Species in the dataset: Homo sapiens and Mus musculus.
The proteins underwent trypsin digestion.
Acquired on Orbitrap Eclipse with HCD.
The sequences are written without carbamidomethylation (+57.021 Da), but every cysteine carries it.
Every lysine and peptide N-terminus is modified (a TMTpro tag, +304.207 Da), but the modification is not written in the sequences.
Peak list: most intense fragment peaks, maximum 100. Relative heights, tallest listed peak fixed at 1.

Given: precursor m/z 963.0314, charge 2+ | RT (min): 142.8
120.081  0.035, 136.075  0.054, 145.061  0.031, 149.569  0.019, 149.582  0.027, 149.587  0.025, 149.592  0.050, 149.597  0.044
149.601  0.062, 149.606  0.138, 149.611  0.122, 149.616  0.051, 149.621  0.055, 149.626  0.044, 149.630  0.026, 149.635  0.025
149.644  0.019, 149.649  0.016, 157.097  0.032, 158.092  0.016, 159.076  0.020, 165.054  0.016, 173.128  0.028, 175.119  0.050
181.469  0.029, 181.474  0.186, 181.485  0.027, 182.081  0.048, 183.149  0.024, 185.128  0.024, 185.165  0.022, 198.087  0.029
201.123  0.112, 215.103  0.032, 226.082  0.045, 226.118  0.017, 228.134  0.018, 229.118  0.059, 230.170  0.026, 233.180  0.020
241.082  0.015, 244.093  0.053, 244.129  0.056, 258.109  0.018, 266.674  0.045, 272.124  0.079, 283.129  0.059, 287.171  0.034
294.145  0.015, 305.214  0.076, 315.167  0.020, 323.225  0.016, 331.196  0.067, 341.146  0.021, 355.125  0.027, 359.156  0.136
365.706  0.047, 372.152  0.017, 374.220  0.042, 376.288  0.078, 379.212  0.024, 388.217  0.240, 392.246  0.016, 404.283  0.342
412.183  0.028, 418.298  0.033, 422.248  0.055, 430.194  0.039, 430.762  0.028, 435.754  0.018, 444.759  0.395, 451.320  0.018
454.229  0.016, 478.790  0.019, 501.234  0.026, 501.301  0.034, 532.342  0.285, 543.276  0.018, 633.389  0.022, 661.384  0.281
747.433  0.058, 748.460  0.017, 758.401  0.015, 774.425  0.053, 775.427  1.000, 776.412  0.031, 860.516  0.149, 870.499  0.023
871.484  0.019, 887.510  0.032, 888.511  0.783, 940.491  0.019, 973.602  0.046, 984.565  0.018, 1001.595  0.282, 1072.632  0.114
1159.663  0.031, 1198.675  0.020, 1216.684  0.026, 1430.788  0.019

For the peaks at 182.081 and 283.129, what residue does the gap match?
The two peaks differ by 101.048; this matches threonine (T), residue mass 101.048.

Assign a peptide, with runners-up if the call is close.
VQENLLASGVDLVTY
Estimated confidence: 99%

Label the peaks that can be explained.
  136.075 imm(Y)
  145.061 int. SG
  157.097 int. GV
  159.076 int. AS
  173.128 int. VT-CO
  182.081 y1
  185.128 int. LA
  201.123 int. VT
  215.103 int. VD
  226.082 int. EN-H2O
  226.118 int. SGV-H2O
  228.134 int. NL
  229.118 int. DL
  244.093 int. EN
  244.129 int. SGV
  258.109 int. QE
  272.124 int. GVD
  283.129 y2
  305.214 cleaved tag
  315.167 int. ASGV
  359.156 int. SGVD
  372.152 int. QEN
  376.288 a1
  404.283 b1
  532.342 b2
  633.389 a3
  661.384 b3
  747.433 a4
  758.401 b4-NH3
  775.427 b4
  860.516 a5
  870.499 b5-H2O
  871.484 b5-NH3
  888.511 b5
  973.602 a6
  984.565 b6-NH3
  1001.595 b6
  1072.632 b7
  1159.663 b8
  1198.675 b9-H2O
  1216.684 b9
  1430.788 b11

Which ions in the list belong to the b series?
b1, b2, b3, b4, b5, b6, b7, b8, b9 and b11.

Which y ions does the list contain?
y1 and y2.

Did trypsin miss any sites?
There are none.

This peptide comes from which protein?
V-type proton ATPase subunit C 1 (Atp6v1c1, Q9Z1G3, Mus musculus), residues 87 to 101.